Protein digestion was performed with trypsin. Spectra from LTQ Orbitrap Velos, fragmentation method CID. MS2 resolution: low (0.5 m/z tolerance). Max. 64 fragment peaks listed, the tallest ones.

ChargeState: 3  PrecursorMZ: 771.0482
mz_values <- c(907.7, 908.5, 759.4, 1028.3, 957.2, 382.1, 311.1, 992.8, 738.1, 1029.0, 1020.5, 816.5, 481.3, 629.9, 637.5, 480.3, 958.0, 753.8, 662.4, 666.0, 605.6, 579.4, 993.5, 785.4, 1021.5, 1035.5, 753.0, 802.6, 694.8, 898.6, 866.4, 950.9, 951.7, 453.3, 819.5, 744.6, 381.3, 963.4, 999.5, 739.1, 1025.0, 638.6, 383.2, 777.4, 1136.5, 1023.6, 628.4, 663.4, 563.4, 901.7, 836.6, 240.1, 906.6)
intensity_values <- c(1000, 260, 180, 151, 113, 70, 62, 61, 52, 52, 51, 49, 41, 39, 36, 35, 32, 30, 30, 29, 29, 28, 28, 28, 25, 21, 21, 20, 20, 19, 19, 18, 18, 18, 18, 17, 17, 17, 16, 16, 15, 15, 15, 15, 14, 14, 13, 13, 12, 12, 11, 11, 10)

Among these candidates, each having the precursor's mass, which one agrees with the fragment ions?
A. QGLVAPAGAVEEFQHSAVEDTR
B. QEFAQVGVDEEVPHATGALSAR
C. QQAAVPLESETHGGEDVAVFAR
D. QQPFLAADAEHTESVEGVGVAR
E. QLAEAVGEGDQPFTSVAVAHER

C: QQAAVPLESETHGGEDVAVFAR. How many b and y ions match? 5 for A, 0 for B, 16 for C, 1 for D and 1 for E.

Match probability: 99%
Peak annotations: b3-17 at 311.1, b4-17 at 382.1, b4-17 iso1 at 383.2, b5-18 at 480.3, b5-17 at 481.3, y11^2+ at 579.4, y17^3+ at 605.6, y12^2+ at 629.9, b12-18^2+ at 637.5, y6 at 662.4, y6 iso1 at 663.4, b13-18^2+ at 666.0, y14^2+ at 738.1, y7-18 or b15-17^2+ at 759.4, b16-18^2+ at 816.5, y17^2+ at 907.7, y18^2+ at 957.2, y19^2+ at 992.8, y10 at 1020.5, y10 iso1 at 1021.5, y20^2+ at 1028.3, b10-18 at 1035.5